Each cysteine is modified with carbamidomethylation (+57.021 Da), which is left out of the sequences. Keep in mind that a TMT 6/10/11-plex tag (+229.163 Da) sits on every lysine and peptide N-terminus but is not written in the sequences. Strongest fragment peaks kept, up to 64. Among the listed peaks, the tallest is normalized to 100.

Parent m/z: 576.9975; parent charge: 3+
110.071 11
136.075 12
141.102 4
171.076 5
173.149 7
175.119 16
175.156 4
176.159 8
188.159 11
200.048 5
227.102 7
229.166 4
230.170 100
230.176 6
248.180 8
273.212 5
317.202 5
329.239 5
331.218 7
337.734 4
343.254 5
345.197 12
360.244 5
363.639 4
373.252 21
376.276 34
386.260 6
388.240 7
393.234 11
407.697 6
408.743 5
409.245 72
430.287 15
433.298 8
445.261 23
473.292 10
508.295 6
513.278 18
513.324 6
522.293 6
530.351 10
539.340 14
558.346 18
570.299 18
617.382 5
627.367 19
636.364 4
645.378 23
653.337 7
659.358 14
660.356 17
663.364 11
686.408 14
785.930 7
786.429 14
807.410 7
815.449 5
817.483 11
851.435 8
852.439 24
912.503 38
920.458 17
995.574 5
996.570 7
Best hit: DKDPEFYK (confident, 99%)
Modified residues: only the fixed ones; Molecular formula: C72[13C]12H128N13[15N]3O22; Monoisotopic mass: 1727.9703 Da; Explained intensity: 39%; Cleavages seen: 6 of 7
What each peak is: 136.075 [Y immonium], 230.170 [whole tag], 317.202 [a1], 345.197 [b1], 376.276 [y1], 409.245 [b3²⁺], 522.293 [b5²⁺], 539.340 [y2], 686.408 [y3], 815.449 [y4], 817.483 [b3], 912.503 [y5]

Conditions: Species: Sus scrofa domesticus. Lung proteins extracted by boiling in SDS/NP-40 lysis buffer, BCA and in-gel quantitation, TMT 11-plex labelling, peptide fractionation, Orbitrap LC-MS with MS2, SPS-MS3 or RTS-MS3 acquisition. Recorded for this sample: material: lung tissue; tmt mix: control and hydrogen sulfide inhalation lung samples; fraction: fraction 4. Digestion enzyme: trypsin. Fragmentation was carried out by HCD, with Orbitrap Fusion Lumos as the instrument.